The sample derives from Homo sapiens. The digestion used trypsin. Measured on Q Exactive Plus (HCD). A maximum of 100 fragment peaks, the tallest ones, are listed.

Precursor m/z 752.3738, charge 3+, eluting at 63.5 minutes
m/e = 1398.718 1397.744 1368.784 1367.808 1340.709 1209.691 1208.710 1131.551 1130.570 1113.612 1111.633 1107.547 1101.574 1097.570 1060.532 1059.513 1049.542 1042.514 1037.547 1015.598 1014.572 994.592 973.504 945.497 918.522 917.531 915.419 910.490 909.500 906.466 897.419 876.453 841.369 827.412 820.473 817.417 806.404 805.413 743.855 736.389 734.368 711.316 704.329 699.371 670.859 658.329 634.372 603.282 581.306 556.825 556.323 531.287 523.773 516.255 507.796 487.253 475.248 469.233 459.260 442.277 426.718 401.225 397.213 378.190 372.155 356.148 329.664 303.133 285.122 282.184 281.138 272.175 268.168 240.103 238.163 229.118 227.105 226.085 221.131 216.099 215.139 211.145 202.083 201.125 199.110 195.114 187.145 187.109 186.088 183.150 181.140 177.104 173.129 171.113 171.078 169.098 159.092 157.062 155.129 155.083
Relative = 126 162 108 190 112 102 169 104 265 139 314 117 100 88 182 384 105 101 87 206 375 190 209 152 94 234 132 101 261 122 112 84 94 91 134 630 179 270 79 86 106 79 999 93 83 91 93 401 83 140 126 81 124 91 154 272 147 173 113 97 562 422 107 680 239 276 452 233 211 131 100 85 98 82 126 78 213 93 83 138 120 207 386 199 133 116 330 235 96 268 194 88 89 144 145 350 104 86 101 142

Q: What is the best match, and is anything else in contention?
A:
  SNTSPEELGPLANQLTSDYGR[+6.0201] (90%)

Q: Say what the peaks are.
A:
181.140,y1
202.083,b2
221.131,y2-NH3
238.163,y2
268.168,internal LGP
282.184,internal PLA
285.122,b3-H2O
303.133,b3
356.148,internal PEE
372.155,b4-H2O
397.213,internal ELGP
401.225,y3
469.233,internal PEEL
516.255,y4
603.282,y5
670.859,y12++
699.371,y13++
704.329,y6
817.417,y7
841.369,b8-NH3
876.453,y16-NH3++
897.419,b9-H2O
915.419,b9
945.497,y8
1042.514,y9-NH3
1059.513,y9
1107.547,b11-H2O
1130.570,y10
1340.709,y12
1397.744,y13

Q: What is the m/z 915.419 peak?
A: The identity of the m/z 915.419 peak is b9: the first 9 residues (SNTSPEELG), charge 1+.

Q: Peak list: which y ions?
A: y1, y2, y3, y4, y5, y6, y7, y8, y9, y10, y12 and y13.